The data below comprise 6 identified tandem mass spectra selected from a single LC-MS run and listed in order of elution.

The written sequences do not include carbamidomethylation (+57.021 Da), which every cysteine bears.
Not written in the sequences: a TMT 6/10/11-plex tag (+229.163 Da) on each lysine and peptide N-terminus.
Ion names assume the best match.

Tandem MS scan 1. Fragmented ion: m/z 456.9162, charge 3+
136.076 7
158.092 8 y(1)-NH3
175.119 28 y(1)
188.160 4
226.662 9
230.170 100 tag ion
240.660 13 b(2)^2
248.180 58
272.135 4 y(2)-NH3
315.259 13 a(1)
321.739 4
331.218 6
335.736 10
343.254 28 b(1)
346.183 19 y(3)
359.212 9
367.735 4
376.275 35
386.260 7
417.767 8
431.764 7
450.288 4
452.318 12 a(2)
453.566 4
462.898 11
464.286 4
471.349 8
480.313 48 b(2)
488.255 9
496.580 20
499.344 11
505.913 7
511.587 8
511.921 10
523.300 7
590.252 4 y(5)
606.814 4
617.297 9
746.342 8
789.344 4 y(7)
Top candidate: IHVAQEDGNR with an M+1 precursor
Confidence: 0.90
Monoisotopic mass: 1366.7156 Da | Protein match: Gamma-secretase-activating protein (GSAP, A4D1B5)

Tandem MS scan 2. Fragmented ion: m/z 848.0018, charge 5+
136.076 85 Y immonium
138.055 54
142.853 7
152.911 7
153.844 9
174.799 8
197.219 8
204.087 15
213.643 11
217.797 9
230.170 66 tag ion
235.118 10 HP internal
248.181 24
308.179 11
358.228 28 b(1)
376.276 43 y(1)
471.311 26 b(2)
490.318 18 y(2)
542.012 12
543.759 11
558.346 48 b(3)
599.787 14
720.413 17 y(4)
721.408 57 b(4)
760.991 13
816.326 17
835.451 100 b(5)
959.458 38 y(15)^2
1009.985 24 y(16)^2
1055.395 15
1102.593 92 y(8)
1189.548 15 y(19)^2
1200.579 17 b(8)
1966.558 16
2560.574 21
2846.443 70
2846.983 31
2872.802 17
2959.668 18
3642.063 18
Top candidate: QISYNYSDLDQSNVTEETPEGEEHHPVADTENK with an M+2 precursor
Confidence: 0.85
Monoisotopic mass: 4232.9664 Da | Protein match: SERPINE1 mRNA-binding protein 1 (SERBP1, Q8NC51)

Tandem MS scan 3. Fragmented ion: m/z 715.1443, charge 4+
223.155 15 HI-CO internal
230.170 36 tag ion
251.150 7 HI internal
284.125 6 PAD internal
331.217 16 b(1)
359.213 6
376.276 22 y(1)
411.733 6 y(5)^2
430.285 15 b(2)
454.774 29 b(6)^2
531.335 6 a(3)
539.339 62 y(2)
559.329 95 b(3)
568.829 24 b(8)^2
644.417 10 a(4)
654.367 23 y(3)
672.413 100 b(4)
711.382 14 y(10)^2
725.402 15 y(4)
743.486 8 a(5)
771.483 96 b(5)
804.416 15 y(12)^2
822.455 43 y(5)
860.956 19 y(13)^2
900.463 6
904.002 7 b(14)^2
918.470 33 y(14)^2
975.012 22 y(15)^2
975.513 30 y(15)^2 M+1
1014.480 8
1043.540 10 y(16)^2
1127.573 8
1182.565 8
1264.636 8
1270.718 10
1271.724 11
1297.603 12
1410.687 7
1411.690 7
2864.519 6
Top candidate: TVEIVHIDIADRSQVEPADYK with an M+1 precursor
Confidence: 0.99
Monoisotopic mass: 2855.5435 Da | Protein match: Phosphatidylinositol transfer protein beta isoform (PITPNB, P48739)

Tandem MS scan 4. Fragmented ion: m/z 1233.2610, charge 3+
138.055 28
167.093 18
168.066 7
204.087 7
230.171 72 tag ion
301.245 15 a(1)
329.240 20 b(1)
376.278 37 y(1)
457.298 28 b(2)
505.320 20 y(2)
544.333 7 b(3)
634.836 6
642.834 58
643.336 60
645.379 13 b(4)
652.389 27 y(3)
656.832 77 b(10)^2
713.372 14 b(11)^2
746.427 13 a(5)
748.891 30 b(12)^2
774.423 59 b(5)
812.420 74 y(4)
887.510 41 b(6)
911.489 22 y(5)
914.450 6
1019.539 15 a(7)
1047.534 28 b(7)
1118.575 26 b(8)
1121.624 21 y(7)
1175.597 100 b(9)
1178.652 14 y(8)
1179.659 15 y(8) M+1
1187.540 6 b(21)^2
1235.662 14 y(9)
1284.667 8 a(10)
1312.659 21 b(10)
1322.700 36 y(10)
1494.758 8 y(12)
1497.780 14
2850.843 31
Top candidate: VQSTELCAGHLAGGTDSCQGDSGGPLVCFEK with an M+2 precursor
Confidence: 0.99
Monoisotopic mass: 3694.7431 Da | Protein match: Plasminogen (PLG, P00747)

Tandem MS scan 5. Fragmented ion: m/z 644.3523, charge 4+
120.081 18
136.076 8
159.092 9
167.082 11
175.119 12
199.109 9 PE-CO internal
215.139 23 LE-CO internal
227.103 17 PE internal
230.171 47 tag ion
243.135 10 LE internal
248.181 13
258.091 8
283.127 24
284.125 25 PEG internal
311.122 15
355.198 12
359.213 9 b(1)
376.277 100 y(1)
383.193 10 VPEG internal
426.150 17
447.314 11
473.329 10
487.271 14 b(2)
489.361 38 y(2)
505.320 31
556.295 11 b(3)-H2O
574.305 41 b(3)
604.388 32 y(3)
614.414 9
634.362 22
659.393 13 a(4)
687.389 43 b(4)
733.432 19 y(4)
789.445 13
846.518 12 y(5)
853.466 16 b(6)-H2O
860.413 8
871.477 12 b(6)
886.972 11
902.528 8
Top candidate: EQSLPSVMGSVPEGVLEDIK with an M+2 precursor
Confidence: 0.90
Monoisotopic mass: 2571.3872 Da | Protein match: Actin-related protein 10 (ACTR10, Q9NZ32)

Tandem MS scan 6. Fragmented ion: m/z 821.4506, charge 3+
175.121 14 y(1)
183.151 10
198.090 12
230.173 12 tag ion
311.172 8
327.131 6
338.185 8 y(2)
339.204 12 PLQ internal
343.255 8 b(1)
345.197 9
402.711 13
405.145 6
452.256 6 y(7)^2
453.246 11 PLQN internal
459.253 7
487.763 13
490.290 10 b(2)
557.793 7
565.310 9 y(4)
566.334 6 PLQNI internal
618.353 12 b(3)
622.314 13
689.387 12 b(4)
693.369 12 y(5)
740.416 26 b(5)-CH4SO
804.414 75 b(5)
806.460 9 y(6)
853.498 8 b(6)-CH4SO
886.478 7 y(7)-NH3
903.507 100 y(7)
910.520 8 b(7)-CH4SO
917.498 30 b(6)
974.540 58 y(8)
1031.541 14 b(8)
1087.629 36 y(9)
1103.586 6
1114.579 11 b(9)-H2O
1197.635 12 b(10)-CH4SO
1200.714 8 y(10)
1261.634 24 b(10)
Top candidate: LM[Oxidation]QADLGGTEILAPLQNIYR with an M+1 precursor
Confidence: 0.99
Monoisotopic mass: 2460.3249 Da | Protein match: von Willebrand factor A domain-containing protein 5A (VWA5A, O00534)

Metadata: Origin (species): Homo sapiens. Proteins were cut into peptides with trypsin. Instrument: Q Exactive (fragmentation by HCD).